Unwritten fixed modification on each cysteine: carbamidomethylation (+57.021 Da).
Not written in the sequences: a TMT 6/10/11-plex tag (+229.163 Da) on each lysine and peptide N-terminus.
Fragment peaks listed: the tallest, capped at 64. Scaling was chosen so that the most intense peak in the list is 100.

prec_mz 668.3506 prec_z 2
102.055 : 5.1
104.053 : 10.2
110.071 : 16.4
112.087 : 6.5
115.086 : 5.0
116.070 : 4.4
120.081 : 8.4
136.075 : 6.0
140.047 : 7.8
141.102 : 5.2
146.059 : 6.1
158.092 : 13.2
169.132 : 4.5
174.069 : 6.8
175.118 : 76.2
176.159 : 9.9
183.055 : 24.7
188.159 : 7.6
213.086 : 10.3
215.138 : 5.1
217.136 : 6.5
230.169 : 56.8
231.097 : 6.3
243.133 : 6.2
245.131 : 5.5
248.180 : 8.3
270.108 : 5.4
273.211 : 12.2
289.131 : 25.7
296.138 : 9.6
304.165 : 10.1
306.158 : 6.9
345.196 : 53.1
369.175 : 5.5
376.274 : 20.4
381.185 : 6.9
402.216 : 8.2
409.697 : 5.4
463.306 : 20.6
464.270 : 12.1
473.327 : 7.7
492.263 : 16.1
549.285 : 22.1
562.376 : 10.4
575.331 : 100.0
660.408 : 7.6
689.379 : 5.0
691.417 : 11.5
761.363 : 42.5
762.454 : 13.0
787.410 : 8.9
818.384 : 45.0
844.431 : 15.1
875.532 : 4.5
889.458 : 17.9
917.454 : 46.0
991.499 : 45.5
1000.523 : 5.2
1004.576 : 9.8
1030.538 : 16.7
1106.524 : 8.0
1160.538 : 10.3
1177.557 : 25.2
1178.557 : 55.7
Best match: DFGPDGVIMR
Reliability: 99%
Modified residues: only the fixed ones
Error: +0.8 ppm
Explained intensity: 64%
Backbone bonds with an ion: 8 of 9
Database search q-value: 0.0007
Species: Nematostella vectensis
Order taken from the database: P4-D5
Peak identities: 575.331 is y5, 175.118 is y1, 230.169 is whole tag, 345.196 is b1, 917.454 is b7, 991.499 is y9, 818.384 is b6, 761.363 is b5, 289.131 is y2-NH3, 549.285 is b3, 889.458 is a7, 1030.538 is b8, 492.263 is b2, 844.431 is y8, 158.092 is y1-NH3, 464.270 is a2, 213.086 is PD internal, 104.053 is immonium M, 787.410 is y7, 120.081 is immonium F, 402.216 is y3-NH3, 306.158 is y2, 217.136 is IM-CO internal, 112.087 is immonium R-NH3, 245.131 is IM internal, 369.175 is PDGV internal, 270.108 is GPD internal

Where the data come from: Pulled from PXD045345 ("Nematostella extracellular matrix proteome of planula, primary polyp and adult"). Sample from Nematostella vectensis. Sample details: material: decellularized mesoglea (extracellular matrix). Proteolytic enzyme: trypsin. The measurements were made on Q Exactive.